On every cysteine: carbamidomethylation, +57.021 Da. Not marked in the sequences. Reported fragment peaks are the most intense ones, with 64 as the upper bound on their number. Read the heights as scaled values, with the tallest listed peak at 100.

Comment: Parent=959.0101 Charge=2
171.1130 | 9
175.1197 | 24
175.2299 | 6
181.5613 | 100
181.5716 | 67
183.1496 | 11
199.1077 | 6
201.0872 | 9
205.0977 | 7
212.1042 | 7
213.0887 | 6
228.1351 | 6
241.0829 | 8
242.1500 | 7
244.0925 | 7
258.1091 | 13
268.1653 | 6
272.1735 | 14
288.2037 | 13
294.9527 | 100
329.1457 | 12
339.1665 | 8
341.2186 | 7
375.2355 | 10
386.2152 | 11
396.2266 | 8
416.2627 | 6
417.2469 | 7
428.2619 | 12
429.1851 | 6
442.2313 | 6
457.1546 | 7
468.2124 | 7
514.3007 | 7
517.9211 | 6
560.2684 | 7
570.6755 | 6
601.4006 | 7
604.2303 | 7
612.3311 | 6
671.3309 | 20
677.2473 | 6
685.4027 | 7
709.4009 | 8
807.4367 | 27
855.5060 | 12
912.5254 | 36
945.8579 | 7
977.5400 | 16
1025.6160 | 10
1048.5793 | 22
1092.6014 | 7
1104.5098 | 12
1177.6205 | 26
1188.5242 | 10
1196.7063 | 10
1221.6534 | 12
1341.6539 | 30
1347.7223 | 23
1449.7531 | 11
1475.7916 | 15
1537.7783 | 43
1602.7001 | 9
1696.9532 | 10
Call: AGEALQK[+42.0106]EAK[+42.0106]GFLDSLR
Reliability: very likely, 90%
Close rivals: n/a
Precursor mass error: +2.8 ppm
Cleavages seen: 11 of 16
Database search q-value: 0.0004
Order taken from the database: A1-E3, G11-D14
Peak labels: 175.1197: y1; 258.1091: b3; 288.2037: y2; 329.1457: b4; 375.2355: y3; 442.2313: b5; 807.4367: y7; 977.5400: y8; 1048.5793: y9; 1177.6205: y10; 1347.7223: y11; 1475.7916: y12

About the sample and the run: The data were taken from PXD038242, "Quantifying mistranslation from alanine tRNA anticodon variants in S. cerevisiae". The specimen is from Saccharomyces cerevisiae. Recorded for this sample: material: cells; medium: medium lacking leucine and uracil. Proteolysis: trypsin. Setup: Orbitrap Eclipse, HCD.